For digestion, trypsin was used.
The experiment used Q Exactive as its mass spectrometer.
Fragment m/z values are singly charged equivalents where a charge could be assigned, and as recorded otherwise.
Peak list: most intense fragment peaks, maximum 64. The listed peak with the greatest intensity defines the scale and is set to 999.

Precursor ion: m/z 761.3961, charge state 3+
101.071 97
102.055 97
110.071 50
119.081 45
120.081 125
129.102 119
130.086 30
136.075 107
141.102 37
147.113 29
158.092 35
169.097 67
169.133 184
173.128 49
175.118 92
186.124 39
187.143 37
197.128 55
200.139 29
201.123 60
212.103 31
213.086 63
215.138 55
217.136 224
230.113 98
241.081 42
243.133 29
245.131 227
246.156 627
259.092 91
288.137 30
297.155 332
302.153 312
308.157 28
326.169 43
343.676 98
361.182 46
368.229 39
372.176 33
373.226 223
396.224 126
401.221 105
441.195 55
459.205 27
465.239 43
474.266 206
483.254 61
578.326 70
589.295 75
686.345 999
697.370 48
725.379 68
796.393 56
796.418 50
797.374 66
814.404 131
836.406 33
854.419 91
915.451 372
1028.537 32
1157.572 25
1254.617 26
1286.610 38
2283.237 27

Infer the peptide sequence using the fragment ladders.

Taking the precursor at m/z 761.3961 with its charge of 3+, we get a neutral mass of 2281.166 Da.

y ions read from the C-terminal end; the starting point is water plus a proton (19.018):
y1 175.118: +156.100 = R
y2 246.156: +71.038 = A
y3 361.182: +115.026 = D
y4 474.266: +113.084 = L/I
y5 589.295: +115.029 = D
y6 686.345: +97.050 = P
y7 814.404: +128.059 = Q
y8 915.451: +101.047 = T
y9 1028.537: +113.086 = L/I
y10 1157.572: +129.035 = E
y11 1286.610: +129.038 = E
The last y ion falls 995.56 short of MH+, which corresponds to a stretch of undetermined residues

b ions: N-terminus first, starting mass one proton (1.007):
b2 245.131: +244.124 = a gap that could be F + P, or L/I + M
b3 302.153: +57.022 = G
b4 401.221: +99.068 = V
b(n) 697.370: +296.149 = a stretch of undetermined residues

Joining the ladders at b 697.370 and y 1286.610: 299.20 = a stretch of undetermined residues

That gives [244.124]GV[296.149][299.20]EELTQPDLDAR; these steps do not settle the rest. Any L could be I.

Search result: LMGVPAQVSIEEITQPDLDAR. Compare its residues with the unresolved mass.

Gap 244.124 -> LM (244.125)
Gap 296.149 -> PAQ (296.148)
Gap 299.20 -> VSI (299.185)
Total: 2281.162 Da calculated, 2281.166 Da from the precursor.

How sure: 99%
Peak labels: y6 686.35; y2 246.16; y8 915.45; internal PAQ 297.16; b3 302.15; b2 245.13; a2 217.14; a4 373.23; y4 474.27; internal VP-CO 169.13; y7 814.40; internal VPAQ 396.22; b4 401.22; y6^2 343.68; internal TQ 230.11; imm(E) 102.06; imm(Q) 101.07; y1 175.12; internal EE 259.09; y5 589.30; internal PA 169.10; y7-NH3 797.37; internal PD 213.09; internal PAQVS 483.25; internal SI 201.12; y7-H2O 796.39; internal IT 215.14; internal PDLD 441.20; internal VP 197.13; internal SI-CO 173.13; b7 697.37; y3 361.18; internal PDL 326.17; internal EE-H2O 241.08; y11 1286.61; internal PA-CO 141.10; internal IT-CO 187.14; y1-NH3 158.09; internal IEE 372.18; y9 1028.54; internal TQ-H2O 212.10; internal MGV 288.14; internal IE 243.13; internal SIEE 459.21; y10 1157.57